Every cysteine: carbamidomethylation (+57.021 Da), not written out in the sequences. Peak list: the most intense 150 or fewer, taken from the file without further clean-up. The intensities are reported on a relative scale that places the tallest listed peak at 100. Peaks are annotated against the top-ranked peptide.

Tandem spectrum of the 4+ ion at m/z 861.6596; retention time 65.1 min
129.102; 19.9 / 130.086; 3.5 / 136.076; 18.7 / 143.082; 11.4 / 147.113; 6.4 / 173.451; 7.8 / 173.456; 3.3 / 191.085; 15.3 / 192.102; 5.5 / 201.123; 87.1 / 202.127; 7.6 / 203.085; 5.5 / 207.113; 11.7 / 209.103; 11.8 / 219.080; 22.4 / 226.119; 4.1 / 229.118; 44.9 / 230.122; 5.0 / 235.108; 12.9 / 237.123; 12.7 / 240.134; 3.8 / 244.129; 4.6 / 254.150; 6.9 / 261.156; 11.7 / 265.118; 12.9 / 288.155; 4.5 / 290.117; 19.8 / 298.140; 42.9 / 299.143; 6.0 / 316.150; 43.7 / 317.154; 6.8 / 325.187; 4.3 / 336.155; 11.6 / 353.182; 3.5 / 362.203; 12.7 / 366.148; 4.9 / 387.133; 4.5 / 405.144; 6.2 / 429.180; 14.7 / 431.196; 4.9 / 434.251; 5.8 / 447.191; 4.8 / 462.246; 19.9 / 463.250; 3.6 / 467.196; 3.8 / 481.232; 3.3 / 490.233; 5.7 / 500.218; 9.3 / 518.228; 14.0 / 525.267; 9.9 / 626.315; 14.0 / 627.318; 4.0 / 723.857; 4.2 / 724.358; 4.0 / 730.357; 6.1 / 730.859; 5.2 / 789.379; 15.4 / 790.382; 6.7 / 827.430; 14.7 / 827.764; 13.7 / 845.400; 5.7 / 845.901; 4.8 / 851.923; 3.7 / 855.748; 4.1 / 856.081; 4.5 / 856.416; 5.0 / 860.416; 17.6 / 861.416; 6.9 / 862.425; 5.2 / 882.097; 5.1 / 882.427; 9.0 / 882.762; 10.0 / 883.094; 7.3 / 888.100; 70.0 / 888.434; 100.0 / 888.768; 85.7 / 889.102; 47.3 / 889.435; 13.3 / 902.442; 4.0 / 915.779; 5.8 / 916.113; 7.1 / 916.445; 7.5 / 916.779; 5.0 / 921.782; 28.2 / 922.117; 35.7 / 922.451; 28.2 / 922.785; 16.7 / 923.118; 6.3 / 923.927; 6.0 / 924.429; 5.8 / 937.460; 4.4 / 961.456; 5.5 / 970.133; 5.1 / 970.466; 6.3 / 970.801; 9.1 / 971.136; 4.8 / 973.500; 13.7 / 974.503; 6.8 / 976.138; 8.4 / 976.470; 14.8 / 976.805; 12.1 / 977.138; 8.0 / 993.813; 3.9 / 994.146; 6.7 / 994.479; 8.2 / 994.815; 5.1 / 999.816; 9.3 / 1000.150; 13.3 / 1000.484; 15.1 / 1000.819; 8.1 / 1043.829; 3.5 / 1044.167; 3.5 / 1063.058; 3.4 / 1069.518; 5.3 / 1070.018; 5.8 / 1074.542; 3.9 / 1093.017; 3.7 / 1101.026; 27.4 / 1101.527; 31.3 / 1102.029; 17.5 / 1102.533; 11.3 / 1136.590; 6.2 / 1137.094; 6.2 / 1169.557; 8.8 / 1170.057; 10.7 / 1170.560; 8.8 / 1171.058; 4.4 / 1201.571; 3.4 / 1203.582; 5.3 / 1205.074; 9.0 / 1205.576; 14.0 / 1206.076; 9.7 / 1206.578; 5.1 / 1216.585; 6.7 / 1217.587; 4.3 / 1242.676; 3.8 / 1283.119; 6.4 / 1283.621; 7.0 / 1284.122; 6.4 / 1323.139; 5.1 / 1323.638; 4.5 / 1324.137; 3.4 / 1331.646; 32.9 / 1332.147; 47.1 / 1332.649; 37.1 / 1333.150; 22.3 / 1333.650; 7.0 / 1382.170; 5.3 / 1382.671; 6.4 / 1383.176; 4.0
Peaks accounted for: y1 (147.113) | y2 (261.156) | y3 (362.203) | y4 (525.267) | y5 (626.315) | y6 (789.379) | y8 (973.500) | y10 (1216.585) | y12^2 (730.357) | y18^2 (1101.026) | y19^2 (1169.557) | y20^2 (1205.074) | y22^2 (1283.119) | y22^3 (855.748) | y23^2 (1331.646) | y23^3 (888.100) | y24^2 (1382.170) | y24^3 (921.782) | y25^3 (976.138) | y26^3 (999.816) | b2 (229.118) | b3 (316.150) | b4 (447.191) | b5 (518.228) | y1-H2O (129.102) | y1-NH3 (130.086) | y2-NH3 (244.129) | y23-NH3^2 (1323.139) | b3-H2O (298.140) | b4-H2O (429.180) | b5-H2O (500.218) | a2 (201.123) | a3 (288.155) | a5 (490.233) | internal-SM-CO (191.085) | internal-MA (203.085) | internal-AY-CO (207.113) | internal-AH (209.103) | internal-SM (219.080) | internal-AY (235.108) | internal-YT-CO (237.123) | internal-PGV (254.150) | internal-YT (265.118) | internal-SMA (290.117) | internal-PGVA (325.187) | internal-AYT (336.155) | internal-MAY (366.148) | internal-PGVAH (462.246) | internal-MAYT (467.196) | immonium Y (136.076) | a2 13C (202.127) | b2 13C (230.122) | b3-H2O 13C (299.143) | b3 13C (317.154) | internal-PGVAH 13C (463.250) | y5 13C (627.318) | y12^2 13C (730.859) | y6 13C (790.382) | y22^3 13C (856.081) | y22^3 13C2 (856.416) | y23^3 13C (888.434) | y23^3 13C2 (888.768) | y23^3 13C3 (889.102) | y24^3 13C (922.117) | y24^3 13C2 (922.451) | y24^3 13C3 (922.785) | y8 13C (974.503) | y25^3 13C (976.470) | y25^3 13C2 (976.805) | y25^3 13C3 (977.138) | y26^3 13C (1000.150) | y26^3 13C2 (1000.484) | y26^3 13C3 (1000.819) | y18^2 13C (1101.527) | y18^2 13C2 (1102.029) | y18^2 13C3 (1102.533) | y19^2 13C (1170.057) | y19^2 13C2 (1170.560) | y19^2 13C3 (1171.058) | y20^2 13C (1205.576) | y20^2 13C2 (1206.076) | y20^2 13C3 (1206.578) | y10 13C (1217.587) | y22^2 13C (1283.621) | y22^2 13C2 (1284.122) | y23-NH3^2 13C (1323.638) | y23-NH3^2 13C2 (1324.137) | y23^2 13C (1332.147) | y23^2 13C2 (1332.649) | y23^2 13C3 (1333.150) | y24^2 13C (1382.671) | y24^2 13C2 (1383.176)
Call: DLSMAYTPGVAHPCLEIEKDNELAYTYTNK [99%]
Mods: only the fixed ones; Formula: C151H231N37O51S2; Monoisotopic mass: 3442.6061 Da; Bond coverage: 19 of 29; Residues whose order the peaks leave open: D1-L2, G9-V10, P13-E18, K19-D20, N21-E22, L23-A24

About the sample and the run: The study covers Sulfurospirillum multivorans and Sulfurospirillum cavolei NBRC 109482. The sample: material: cells; extract: crude extract, short SDS gel cleanup. The digesting enzyme was trypsin. Note that the data were acquired on Orbitrap Fusion with HCD fragmentation.